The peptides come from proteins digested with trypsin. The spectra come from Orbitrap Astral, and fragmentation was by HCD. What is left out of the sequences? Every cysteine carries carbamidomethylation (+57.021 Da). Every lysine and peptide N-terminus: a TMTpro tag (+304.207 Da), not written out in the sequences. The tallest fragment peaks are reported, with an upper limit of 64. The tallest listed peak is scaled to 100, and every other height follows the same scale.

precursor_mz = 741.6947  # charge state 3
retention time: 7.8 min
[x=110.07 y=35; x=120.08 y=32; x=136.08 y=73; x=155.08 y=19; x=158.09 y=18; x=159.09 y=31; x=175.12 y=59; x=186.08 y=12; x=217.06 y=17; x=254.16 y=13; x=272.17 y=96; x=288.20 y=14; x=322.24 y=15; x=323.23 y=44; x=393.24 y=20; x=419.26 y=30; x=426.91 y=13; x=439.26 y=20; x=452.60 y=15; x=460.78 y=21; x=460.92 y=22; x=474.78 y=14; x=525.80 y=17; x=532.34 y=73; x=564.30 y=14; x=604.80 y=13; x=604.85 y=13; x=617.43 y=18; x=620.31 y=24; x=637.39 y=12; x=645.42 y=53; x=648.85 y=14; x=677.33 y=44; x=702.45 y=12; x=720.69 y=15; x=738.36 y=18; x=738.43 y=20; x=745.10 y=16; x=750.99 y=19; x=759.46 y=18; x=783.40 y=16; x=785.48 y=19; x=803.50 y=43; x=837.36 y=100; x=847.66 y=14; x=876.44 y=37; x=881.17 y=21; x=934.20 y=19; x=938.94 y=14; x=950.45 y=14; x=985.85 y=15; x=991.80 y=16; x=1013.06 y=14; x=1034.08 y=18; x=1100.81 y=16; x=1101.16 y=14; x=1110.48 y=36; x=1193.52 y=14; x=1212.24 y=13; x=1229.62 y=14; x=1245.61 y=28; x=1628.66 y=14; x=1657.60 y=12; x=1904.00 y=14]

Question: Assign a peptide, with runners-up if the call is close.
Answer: NLIGTYM[Oxidation]CICGPGYQR
Chance of being right: 0.99

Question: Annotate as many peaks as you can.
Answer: 136.08 -> imm. Y | 158.09 -> y1-NH3 | 175.12 -> y1 | 419.26 -> b1 | 532.34 -> b2 | 617.43 -> a3 | 620.31 -> y5 | 645.42 -> b3 | 677.33 -> y6 | 702.45 -> b4 | 785.48 -> b5-H2O | 803.50 -> b5 | 837.36 -> y7 | 950.45 -> y8 | 1110.48 -> y9 | 1193.52 -> y10-CH4SO